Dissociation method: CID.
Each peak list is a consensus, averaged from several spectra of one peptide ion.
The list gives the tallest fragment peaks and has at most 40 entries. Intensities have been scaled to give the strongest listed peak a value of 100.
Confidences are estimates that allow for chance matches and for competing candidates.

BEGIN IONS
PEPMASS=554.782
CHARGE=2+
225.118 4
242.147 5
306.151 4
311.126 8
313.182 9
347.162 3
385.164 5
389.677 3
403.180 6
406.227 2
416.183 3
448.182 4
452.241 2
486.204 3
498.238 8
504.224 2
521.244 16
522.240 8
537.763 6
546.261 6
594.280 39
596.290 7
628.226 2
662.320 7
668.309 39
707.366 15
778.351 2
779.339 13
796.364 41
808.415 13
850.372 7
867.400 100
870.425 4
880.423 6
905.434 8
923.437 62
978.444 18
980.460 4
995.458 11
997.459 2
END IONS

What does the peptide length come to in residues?
It has 9 residues.

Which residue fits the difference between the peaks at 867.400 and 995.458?
Between the peaks lies a gap of 128.058, matching glutamine (Q), for which the residue mass is 128.059.

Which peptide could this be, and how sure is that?
#1 LQAQFSQMR, probability 99%

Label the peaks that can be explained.
867.400 = y_7, 796.364 = y_6, 668.309 = y_5, 978.444 = y_8-NH3, 521.244 = y_4, 779.339 = y_6-NH3, 995.458 = y_8, 313.182 = b_3, 498.238 = y_8++, 522.240 = y_4 M+1, 850.372 = y_7-NH3, 546.261 = precursor-NH3++, 242.147 = b_2, 306.151 = y_2, 225.118 = b_2-NH3, 389.677 = y_6-H2O++, 347.162 = int(AQF), 504.224 = y_4-NH3, 778.351 = y_6-H2O

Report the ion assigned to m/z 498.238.
m/z 498.238, ion y_8++, the last 8 residues (QAQFSQMR), charge 2+.

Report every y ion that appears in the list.
y2, y4, y5, y6, y7 and y8.